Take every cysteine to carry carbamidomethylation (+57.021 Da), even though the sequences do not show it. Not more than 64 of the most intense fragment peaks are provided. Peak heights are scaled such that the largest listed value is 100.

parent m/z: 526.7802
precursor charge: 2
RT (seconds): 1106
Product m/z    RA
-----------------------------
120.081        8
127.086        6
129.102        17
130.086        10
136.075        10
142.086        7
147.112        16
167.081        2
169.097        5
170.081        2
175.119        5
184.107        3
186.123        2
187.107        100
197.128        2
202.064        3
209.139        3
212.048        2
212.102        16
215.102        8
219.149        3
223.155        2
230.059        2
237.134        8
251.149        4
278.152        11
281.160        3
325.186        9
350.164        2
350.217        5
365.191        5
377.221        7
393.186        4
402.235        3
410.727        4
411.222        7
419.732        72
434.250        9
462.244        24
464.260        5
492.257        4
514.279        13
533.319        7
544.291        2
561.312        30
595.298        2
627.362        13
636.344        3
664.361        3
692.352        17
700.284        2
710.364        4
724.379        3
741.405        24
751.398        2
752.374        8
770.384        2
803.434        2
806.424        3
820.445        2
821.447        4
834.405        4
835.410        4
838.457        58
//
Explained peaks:
- a_2, 187.107
- y_7^2, 419.732
- y_7, 838.457
- int. PNLHV, 561.312
- y_6, 741.405
- int. PNLH, 462.244
- y_1-18, 129.102
- int. PNLHVM, 692.352
- int. PN, 212.102
- y_1, 147.112
- y_5, 627.362
- y_4, 514.279
- y_2, 278.152
- y_1-17, 130.086
- int. PNL, 325.186
- b_2, 215.102
- int. HV, 237.134
- y_7-17^2, 411.222
- y_3, 377.221
- int. NLHV, 464.260
- int. LHV, 350.217
- int. NLH, 365.191
- int. LH, 251.149
- y_6-17, 724.379
- int. HV-28, 209.139
- int. PN-28, 184.107
- int. LH-28, 223.155
- int. VP, 197.128
ID: N(+0.98)VPNLHVMK - 0.99
Molecular formula: C46H77N13O13S | Calculated monoisotopic mass: 1051.5485 Da | Precursor error: -2.5 ppm

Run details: Material from Homo sapiens was analysed. Sample conditions: run type: fraction series; strain: HEK293; material: cells; dose: 1 mg peptide; fraction: 06. Digestion: trypsin. These are HCD spectra.